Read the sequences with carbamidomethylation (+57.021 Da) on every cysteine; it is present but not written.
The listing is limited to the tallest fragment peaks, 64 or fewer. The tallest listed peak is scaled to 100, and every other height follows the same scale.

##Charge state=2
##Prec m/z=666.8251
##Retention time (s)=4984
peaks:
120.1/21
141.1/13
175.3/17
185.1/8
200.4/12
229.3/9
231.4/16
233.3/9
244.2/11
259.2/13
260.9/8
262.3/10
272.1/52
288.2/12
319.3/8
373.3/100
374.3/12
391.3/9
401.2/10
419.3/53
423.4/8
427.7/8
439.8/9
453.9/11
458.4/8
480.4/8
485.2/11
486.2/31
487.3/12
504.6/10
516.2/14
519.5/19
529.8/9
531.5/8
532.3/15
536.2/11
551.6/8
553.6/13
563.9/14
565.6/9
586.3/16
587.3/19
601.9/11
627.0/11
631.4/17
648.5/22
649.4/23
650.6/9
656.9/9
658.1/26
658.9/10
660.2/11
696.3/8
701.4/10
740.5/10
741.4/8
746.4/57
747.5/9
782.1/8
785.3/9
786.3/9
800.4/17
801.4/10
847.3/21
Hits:
#1 [-17.0265]-QFNLTDDDLLR, 99%
Formula: C58H89N15O21
Calculated mass: 1331.6357 Da
Share of listed intensity explained: 39%
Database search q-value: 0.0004
Precursor neutral mass: 1331.636 Da
Residues the ladder does not order: Q1-F2
Peak assignments: 373.3 = b3, 746.4 = y6, 486.2 = b4, 658.1 = parent-H2O(2+), 847.3 = y7, 120.1 = imm. F, 587.3 = b5, 175.3 = y1, 631.4 = y5, 516.2 = y4, 259.2 = b2, 288.2 = y2, 374.3 = b3 M+1, 487.3 = b4 M+1, 401.2 = y3, 747.5 = y6 M+1

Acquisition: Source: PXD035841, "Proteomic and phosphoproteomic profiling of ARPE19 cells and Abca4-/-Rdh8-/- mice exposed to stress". The study covers Homo sapiens and Mus musculus. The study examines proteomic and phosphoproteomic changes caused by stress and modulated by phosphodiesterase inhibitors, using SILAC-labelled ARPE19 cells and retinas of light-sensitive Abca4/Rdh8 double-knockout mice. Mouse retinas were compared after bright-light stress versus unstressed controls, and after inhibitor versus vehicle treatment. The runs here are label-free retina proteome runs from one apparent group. Conditions of this sample: genotype: Abca4-/-Rdh8-/- double knockout; material: retina. The digesting enzyme was trypsin. The measurements used Orbitrap Fusion Lumos as the mass spectrometer and HCD for fragmentation. Fragments were measured at unit resolution, so match them within 0.5 m/z.